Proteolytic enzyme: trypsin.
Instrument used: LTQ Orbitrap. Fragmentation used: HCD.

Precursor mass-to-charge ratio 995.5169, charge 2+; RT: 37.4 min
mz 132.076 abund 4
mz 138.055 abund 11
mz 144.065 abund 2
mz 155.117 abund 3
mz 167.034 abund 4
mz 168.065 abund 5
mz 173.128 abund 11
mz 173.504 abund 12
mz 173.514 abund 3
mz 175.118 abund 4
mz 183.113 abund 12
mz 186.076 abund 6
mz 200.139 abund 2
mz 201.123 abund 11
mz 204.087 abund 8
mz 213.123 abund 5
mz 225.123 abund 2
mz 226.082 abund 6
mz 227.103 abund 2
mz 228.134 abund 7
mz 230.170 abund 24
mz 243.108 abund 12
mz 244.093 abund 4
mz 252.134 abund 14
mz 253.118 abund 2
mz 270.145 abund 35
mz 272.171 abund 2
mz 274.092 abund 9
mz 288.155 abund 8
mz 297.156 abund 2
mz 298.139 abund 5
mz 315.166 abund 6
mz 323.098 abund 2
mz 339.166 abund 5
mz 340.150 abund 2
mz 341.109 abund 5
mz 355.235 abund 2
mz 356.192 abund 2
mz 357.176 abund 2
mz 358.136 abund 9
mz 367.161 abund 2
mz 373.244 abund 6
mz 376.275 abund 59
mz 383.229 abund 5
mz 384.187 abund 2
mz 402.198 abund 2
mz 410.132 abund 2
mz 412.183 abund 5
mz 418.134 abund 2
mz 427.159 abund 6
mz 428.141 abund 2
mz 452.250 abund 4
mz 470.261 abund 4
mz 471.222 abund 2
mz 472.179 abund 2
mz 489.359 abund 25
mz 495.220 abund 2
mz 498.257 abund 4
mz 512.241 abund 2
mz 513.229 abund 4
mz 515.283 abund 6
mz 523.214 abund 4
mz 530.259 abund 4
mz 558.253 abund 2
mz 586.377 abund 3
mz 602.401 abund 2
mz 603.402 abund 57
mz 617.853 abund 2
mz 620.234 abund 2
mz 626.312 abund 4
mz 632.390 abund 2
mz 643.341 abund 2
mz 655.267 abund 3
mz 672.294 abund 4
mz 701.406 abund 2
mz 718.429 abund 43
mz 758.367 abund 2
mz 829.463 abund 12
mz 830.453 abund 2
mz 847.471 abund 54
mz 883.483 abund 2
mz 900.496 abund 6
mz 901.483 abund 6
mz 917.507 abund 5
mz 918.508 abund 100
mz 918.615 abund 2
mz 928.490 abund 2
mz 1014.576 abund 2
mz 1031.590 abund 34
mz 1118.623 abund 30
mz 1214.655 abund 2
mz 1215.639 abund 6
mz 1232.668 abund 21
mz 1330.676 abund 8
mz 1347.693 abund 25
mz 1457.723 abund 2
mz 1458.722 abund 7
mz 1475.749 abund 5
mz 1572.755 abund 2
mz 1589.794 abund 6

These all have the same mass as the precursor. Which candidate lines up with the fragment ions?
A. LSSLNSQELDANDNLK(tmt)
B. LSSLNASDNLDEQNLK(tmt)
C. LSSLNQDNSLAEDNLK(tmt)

C, that is, LSSLNQDNSLAEDNLK(tmt).

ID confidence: 0.99
Peak annotations: 376.275 is y1; 489.359 is y2; 603.402 is y3; 718.429 is y4; 847.471 is y5; 918.508 is y6; 1031.590 is y7; 1118.623 is y8; 1232.668 is y9; 1347.693 is y10; 1475.749 is y11; 1589.794 is y12; 201.123 is b2; 288.155 is b3; 515.283 is b5; 643.341 is b6; 758.367 is b7; 586.377 is y3-NH3; 701.406 is y4-NH3; 829.463 is y5-H2O; 900.496 is y6-H2O; 901.483 is y6-NH3; 1214.655 is y9-H2O; 1215.639 is y9-NH3; 1330.676 is y10-NH3; 1458.722 is y11-NH3; 1572.755 is y12-NH3; 183.113 is b2-H2O; 270.145 is b3-H2O; 383.229 is b4-H2O; 498.257 is b5-NH3; 626.312 is b6-NH3; 173.128 is a2; 200.139 is int LN-CO; 228.134 is int LN; 243.108 is int NQ; 244.093 is int QD; 297.156 is int SLN-H2O; 315.166 is int SLN; 356.192 is int LNQ; 358.136 is int NQD; 402.198 is int SSLN; 471.222 is int LNQD; 472.179 is int NQDN; 230.170 is intact tag